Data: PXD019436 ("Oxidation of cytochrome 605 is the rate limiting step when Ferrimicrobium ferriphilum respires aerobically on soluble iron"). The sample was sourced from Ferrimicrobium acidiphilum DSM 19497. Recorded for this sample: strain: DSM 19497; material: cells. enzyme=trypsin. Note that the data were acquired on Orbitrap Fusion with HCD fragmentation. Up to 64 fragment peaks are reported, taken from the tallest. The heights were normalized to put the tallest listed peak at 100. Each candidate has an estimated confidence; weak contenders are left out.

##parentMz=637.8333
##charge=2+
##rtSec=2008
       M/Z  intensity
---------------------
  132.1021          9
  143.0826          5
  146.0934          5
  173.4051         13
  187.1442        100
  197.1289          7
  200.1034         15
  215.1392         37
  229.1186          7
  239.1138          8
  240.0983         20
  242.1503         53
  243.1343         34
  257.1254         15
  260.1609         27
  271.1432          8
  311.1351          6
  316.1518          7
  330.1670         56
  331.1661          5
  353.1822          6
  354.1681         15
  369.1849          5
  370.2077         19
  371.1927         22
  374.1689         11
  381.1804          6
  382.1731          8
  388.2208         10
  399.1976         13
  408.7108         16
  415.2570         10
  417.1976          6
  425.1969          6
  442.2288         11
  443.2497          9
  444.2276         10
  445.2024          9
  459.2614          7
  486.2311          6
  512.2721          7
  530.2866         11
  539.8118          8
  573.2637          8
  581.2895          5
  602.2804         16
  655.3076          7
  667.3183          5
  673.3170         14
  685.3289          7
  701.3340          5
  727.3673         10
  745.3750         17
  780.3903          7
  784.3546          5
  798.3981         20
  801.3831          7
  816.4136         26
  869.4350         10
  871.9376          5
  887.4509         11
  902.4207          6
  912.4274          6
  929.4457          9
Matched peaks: 132.1021: y1 | 260.1609: y2 | 388.2208: y3 | 459.2614: y4 | 215.1392: b2 | 330.1670: b3 | 443.2497: b4 | 530.2866: b5 | 745.3750: b7 | 816.4136: b8 | 887.4509: b9 | 242.1503: y2-H2O | 243.1343: y2-NH3 | 370.2077: y3-H2O | 371.1927: y3-NH3 | 442.2288: y4-NH3 | 197.1289: b2-H2O | 512.2721: b5-H2O | 727.3673: b7-H2O | 798.3981: b8-H2O | 869.4350: b9-H2O | 187.1442: a2 | 415.2570: a4 | 143.0826: int. AA | 200.1034: int. QA | 229.1186: int. ID | 257.1254: int. QQ | 271.1432: int. QAA | 316.1518: int. DLS | 374.1689: int. SSQA | 399.1976: int. QAAQ
Rank 1: TIDLSSQAAQQL
Estimated confidence: almost certain, 99%
Lower-ranked matches: none in contention
Formula: C53H91N15O21; Monoisotopic mass: 1273.6514 Da; Precursor mass error: +0.5 ppm; Explained intensity: 69%; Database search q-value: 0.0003; Protein's organism: Ferrimicrobium acidiphilum; Neutral mass: 1273.652 Da